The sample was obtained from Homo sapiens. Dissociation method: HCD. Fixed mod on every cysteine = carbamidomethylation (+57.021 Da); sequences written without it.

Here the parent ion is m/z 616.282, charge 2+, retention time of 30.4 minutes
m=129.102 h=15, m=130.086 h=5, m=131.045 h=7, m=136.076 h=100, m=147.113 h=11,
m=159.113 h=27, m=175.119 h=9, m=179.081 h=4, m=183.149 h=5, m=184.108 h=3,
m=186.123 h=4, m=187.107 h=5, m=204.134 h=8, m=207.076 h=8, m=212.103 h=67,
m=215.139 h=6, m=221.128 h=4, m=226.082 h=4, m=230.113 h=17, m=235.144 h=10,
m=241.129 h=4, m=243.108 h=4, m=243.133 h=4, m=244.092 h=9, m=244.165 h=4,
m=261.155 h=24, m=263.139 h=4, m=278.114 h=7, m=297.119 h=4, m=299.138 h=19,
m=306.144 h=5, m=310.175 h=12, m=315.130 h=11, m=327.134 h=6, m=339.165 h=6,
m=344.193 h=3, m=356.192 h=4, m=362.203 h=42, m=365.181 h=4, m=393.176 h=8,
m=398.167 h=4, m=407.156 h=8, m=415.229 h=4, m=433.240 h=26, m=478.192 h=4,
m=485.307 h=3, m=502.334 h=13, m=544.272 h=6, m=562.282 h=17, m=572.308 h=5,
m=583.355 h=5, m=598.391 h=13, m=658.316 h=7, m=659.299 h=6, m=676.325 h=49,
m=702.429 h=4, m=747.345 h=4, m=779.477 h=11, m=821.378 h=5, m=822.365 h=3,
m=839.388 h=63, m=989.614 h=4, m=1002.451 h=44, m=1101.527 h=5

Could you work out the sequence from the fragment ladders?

The neutral mass is 1230.549 Da for the 2+ precursor at m/z 616.282.

y ladder (C-terminus first), start = water + proton (19.018):
y1 147.113: +128.095 = K
y2 204.134: +57.021 = G
y3 261.155: +57.021 = G
y4 362.203: +101.048 = T
y5 433.240: +71.037 = A
y6 562.282: +129.042 = E
y7 676.325: +114.043 = N
y8 839.388: +163.063 = Y
y9 1002.451: +163.063 = Y
y10 1101.527: +99.076 = V
Whole peptide (MH+) minus the last y ion: 130.03 = S with the terminal +43.01

For the b series, read from the N-terminus and start from a proton (1.007):
b1 131.045: +130.038 = S with the terminal +43.01
b2 230.113: +99.068 = V
b3 393.176: +163.063 = Y

The sequence assigned to this spectrum is [+43.0058]-SVYYNEATGGK, and its computed mass is 1230.552 Da.

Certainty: 0.99
Ions assigned:
y1-H2O: 129.102
y1-NH3: 130.086
b1: 131.045
imm(Y): 136.076
y1: 147.113
y2-H2O: 186.123
y2-NH3: 187.107
y2: 204.134
b2-H2O: 212.103
internal-NE-H2O: 226.082
b2: 230.113
internal-VY-CO: 235.144
internal-NE: 244.092
y3: 261.155
internal-VY: 263.139
internal-YN: 278.114
internal-NEA-H2O: 297.119
internal-YY-CO: 299.138
internal-NEA: 315.130
internal-YY: 327.134
y4-H2O: 344.193
y4: 362.203
a3: 365.181
b3: 393.176
internal-YNE: 407.156
y5-H2O: 415.229
y5: 433.240
internal-YNEA: 478.192
y6-H2O: 544.272
y6: 562.282
y7-H2O: 658.316
y7-NH3: 659.299
y7: 676.325
y8-H2O: 821.378
y8-NH3: 822.365
y8: 839.388
y9: 1002.451
y10: 1101.527